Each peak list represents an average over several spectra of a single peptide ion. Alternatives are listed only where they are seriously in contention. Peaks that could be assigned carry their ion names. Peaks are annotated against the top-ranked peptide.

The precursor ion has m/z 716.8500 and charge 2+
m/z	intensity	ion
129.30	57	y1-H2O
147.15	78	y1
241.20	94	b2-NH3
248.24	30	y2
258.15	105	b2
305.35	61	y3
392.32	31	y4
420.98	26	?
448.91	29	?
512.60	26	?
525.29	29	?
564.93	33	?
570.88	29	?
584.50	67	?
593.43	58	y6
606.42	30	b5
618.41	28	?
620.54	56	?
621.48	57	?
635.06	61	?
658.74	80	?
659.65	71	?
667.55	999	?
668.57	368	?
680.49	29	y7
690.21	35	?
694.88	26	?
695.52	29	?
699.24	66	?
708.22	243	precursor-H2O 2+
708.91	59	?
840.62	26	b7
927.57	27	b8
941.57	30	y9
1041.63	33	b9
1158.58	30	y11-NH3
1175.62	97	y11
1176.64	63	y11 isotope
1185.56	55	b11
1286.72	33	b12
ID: TRPHNFSSNSGTK (high, 99%)
Monoisotopic mass: 1431.6855 Da; Backbone bonds with an ion: 10 of 12

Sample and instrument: The sample was taken from Zea mays. The peptide ions were fragmented by HCD. Fragment tolerance: 0.5 m/z.